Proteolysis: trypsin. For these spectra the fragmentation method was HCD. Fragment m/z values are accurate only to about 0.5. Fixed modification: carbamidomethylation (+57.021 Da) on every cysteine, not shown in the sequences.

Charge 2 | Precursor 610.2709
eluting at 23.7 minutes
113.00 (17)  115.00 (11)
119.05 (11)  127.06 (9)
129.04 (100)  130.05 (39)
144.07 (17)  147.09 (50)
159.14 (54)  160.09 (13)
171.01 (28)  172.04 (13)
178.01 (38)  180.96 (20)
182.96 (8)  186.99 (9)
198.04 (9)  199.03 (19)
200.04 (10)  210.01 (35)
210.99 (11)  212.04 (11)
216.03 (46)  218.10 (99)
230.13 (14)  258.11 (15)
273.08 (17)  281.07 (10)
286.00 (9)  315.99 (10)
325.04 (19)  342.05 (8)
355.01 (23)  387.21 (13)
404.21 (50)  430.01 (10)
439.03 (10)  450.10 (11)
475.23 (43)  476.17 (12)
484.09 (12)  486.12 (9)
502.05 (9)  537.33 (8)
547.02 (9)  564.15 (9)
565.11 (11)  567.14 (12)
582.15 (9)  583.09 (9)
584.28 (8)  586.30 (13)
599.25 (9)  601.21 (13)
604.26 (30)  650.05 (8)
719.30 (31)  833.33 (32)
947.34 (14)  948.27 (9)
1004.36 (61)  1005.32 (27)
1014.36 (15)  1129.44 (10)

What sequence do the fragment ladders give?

For the precursor at m/z 610.2709 in charge state 2+, the neutral mass is 1218.527 Da.

Here is the y series, read from the C-terminus and starting from water plus a proton (19.018):
y1 147.09: +128.07 = K/Q
y2 218.10: +71.01 = A
y3 404.21: +186.11 = W
y4 475.23: +71.02 = A
y5 604.26: +129.03 = E
y6 719.30: +115.04 = D
y7 833.33: +114.03 = N
y8 947.34: +114.01 = N
y9 1004.36: +57.02 = G
Step from the final y ion to the whole peptide (MH+): 215.17 = tentatively K/Q + S, or N + T, order unknown

b series from the N-terminal end, starting value H+ (1.007):
b2 216.03: +215.02 = tentatively K/Q + S, or N + T, order unknown
b3 273.08: +57.05 = G

Together the steps give {215.02}GNNDEAWA(K/Q), with each open stretch written as its mass.

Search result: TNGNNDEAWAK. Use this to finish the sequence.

TN weighs 215.091, for the gap of 215.02.
Peptide mass: 1218.527 Da (calculated).

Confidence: very strong, 99%
Peak identities: y1-H2O+ at 129.04; y2+ at 218.10; y9+ at 1004.36; immonium W at 159.14; y3+ at 404.21; y1+ at 147.09; b2+ at 216.03; y4+ at 475.23; y7+ at 833.33; y6+ at 719.30; y5+ at 604.26; y9+ M+1 at 1005.32; b2-NH3+ at 199.03; b3+ at 273.08; y8+ at 947.34; b4+ or y3-NH3+ at 387.21; y5-H2O+ at 586.30; prec-H2O++ at 601.21; b5-NH3+ at 484.09; y4+ M+1 at 476.17; b2-H2O+ at 198.04; y8+ M+1 at 948.27; b6-NH3+ at 599.25; b10++ at 537.33